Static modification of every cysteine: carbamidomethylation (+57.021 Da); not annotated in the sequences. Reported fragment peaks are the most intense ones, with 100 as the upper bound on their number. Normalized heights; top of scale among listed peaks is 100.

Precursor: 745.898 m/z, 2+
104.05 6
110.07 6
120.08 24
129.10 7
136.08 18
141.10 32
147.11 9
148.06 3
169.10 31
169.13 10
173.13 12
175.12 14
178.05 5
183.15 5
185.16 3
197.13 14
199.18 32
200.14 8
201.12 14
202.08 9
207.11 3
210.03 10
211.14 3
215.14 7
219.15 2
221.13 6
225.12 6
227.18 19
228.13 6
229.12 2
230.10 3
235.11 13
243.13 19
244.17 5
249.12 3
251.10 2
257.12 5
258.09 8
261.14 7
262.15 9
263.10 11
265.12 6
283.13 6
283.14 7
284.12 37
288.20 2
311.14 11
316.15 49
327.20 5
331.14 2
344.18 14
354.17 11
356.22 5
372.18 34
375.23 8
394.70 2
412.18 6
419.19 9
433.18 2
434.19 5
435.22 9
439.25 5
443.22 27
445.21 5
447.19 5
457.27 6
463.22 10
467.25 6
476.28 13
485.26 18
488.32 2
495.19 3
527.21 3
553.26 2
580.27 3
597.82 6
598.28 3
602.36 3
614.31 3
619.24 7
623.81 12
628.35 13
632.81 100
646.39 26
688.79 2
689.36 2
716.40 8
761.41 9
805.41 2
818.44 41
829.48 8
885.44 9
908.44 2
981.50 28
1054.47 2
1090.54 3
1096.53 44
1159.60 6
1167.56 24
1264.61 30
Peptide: LLPADYGDGISTLR (confidence 70%); alternatively LIPADYGDGISTLR (confidence 25%)
Leucine and isoleucine cannot be told apart here.
Identified fragments for the leading candidate: 632.81 -> y12^2 | 1096.53 -> y10 | 818.44 -> y8 | 284.12 -> int. PAD | 199.18 -> a2 | 1264.61 -> y12 | 981.50 -> y9 | 646.39 -> y6 | 1167.56 -> y11 | 227.18 -> b2 | 136.08 -> imm. Y | 175.12 -> y1 | 476.28 -> y4 | 623.81 -> y12-H2O^2 | 761.41 -> y7 | 619.24 -> int. PADYGD | 447.19 -> int. PADY | 689.36 -> y13^2 | 288.20 -> y2

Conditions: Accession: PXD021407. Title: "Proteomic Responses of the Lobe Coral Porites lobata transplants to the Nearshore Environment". Source organism: Porites lobata. Conditions of this sample: material: coral fragment; extract: host S9 post-mitochondrial protein fraction, tryptic digest. The proteins were cleaved with trypsin. Instrument used: Q Exactive. Fragmentation used: HCD.